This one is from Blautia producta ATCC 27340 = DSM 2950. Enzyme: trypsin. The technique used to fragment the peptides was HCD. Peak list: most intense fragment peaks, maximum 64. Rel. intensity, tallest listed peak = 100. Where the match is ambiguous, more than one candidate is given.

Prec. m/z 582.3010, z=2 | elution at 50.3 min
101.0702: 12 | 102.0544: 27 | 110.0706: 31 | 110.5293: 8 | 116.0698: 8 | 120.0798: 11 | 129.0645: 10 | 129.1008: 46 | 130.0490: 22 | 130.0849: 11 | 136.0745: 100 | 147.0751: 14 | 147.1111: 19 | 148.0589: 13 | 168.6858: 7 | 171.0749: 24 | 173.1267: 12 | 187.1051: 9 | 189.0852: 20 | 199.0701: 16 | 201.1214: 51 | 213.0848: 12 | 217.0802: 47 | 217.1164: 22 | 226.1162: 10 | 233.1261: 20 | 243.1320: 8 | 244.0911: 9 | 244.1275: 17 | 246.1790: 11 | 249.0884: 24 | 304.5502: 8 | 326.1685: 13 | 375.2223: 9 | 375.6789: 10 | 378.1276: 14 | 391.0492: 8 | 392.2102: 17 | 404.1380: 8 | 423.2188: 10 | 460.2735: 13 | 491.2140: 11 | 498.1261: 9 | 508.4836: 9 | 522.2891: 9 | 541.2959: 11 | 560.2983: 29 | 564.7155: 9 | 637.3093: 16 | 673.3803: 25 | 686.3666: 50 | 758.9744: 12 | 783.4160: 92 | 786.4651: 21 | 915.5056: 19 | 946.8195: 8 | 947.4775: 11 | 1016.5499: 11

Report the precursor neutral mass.
It comes to 1162.587 Da, via (m/z − 1.00728) × 2.

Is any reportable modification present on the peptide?
Yes. The peptide carries the following: oxidation on M1.

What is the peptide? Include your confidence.
M[+15.9949]TELLGQEVK (confidence 99%)

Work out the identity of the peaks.
101.07 → imm Q
102.05 → imm E
129.10 → y(1)-H2O+
130.08 → y(1)-NH3+
147.11 → y(1)+
246.18 → y(2)+
249.09 → b(2)+
375.22 → y(3)+
378.13 → b(3)+
491.21 → b(4)+
560.30 → y(5)+
673.38 → y(6)+
786.47 → y(7)+
915.51 → y(8)+
1016.55 → y(9)+

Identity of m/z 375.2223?
m/z 375.2223, ion y(3)+, the last 3 residues (EVK), charge 1+.

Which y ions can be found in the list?
y1, y2, y3, y5, y6, y7, y8 and y9.

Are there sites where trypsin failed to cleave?
Missed cleavages: none.

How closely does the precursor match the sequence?
Calculated m/z: 582.3025; error: -2.5 ppm.